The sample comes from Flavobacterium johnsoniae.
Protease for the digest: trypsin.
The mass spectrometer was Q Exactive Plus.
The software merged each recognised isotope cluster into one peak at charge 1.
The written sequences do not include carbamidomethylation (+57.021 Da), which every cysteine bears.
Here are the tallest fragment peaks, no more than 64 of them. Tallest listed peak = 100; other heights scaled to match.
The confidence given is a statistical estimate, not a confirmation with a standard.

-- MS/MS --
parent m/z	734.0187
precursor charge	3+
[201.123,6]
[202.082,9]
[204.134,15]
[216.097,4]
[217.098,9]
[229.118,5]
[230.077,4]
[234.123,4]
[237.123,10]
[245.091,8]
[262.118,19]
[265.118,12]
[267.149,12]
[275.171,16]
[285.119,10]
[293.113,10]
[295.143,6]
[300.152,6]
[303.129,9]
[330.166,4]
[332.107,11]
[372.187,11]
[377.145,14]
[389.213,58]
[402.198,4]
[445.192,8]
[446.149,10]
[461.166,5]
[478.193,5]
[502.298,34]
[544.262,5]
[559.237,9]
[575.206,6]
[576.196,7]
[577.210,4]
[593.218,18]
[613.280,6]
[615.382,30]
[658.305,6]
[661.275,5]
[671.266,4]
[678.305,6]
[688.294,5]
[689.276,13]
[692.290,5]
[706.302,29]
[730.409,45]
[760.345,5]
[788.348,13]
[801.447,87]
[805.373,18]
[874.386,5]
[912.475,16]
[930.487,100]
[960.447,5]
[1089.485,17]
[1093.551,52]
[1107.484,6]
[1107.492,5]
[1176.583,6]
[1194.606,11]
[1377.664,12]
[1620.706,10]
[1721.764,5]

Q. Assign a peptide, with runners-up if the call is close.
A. {"FNDTDIVSNTYEADLINAGK": "very high, 99%"}

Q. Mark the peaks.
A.
201.12 → internal-DI-CO
202.08 → internal-SN
204.13 → y2+
216.10 → internal-NT
229.12 → internal-DI
230.08 → internal-ND
234.12 → a2+
237.12 → internal-TY-CO
245.09 → b2-NH3+
262.12 → b2+
265.12 → internal-TY
275.17 → y3+
285.12 → internal-SNT-H2O
293.11 → internal-YE
300.15 → internal-ADL
303.13 → internal-SNT
330.17 → internal-TDI
332.11 → internal-DTD
372.19 → y4-NH3+
377.15 → b3+
389.21 → y4+
402.20 → internal-VSNT
445.19 → internal-DTDI
446.15 → internal-NDTD
461.17 → b4-NH3+
478.19 → b4+
502.30 → y5+
575.21 → b5-H2O+
576.20 → b5-NH3+
593.22 → b5+
615.38 → y6+
678.31 → a6+
688.29 → b6-H2O+
689.28 → b6-NH3+
706.30 → b6+
730.41 → y7+
788.35 → b7-NH3+
801.45 → y8+
805.37 → b7+
874.39 → b8-H2O+
912.48 → y9-H2O+
930.49 → y9+
1089.49 → b10-H2O+
1093.55 → y10+
1107.49 → b10+
1176.58 → y11-H2O+
1194.61 → y11+
1377.66 → y13-H2O+

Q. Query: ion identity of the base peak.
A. Assignment for m/z 930.487: y9+, i.e. the last 9 residues (EADLINAGK), charge 1+.

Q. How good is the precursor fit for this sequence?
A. A theoretical m/z of 734.0183 puts the error at +0.5 ppm.

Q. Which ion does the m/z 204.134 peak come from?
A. The peak at m/z 204.134 is assigned to y2+, which represents the last 2 residues (GK), charge 1+.

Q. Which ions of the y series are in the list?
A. y2, y3, y4, y5, y6, y7, y8, y9, y10 and y11.